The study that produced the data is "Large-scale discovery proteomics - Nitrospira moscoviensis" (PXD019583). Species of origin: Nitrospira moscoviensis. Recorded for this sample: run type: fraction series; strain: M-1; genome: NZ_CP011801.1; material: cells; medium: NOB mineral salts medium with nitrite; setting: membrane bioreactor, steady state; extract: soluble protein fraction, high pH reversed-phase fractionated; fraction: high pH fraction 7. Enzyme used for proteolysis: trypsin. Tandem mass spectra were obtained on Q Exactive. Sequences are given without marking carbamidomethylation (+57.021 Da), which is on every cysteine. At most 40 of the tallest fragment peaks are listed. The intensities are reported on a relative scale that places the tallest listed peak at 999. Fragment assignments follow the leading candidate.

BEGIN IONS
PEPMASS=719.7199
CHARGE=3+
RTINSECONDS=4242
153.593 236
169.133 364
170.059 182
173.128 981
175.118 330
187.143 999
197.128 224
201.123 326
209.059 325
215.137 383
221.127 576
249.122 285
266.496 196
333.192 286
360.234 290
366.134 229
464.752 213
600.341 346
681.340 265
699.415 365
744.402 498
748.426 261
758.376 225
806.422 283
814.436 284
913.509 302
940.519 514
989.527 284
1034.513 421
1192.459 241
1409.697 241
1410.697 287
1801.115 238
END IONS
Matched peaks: {"187.143": "a2", "940.519": "y8", "744.402": "y6", "215.137": "b2", "1410.697": "y13 iso1", "814.436": "y15-18^2+", "989.527": "b10", "748.426": "b7", "1409.697": "y13", "197.128": "b2-18"}
Peptide call: TLSPLHVPSGPMPVFAEHLK, probability 90%
Formula: C100H157N25O26S | Theoretical neutral mass: 2156.1452 Da | Error: -3.4 ppm | Share of listed intensity explained: 35% | Bond coverage: 5 of 19 | From protein: Uncharacterized protein (NITMOv2_0666, A0A0K2G911) | Residues: 115-134 | Neutral mass: 2156.138 Da | Order not fixed by the main ion series: T1-L2, S3-V7, P8-G10, P11-M12, P13-V14, F15-K20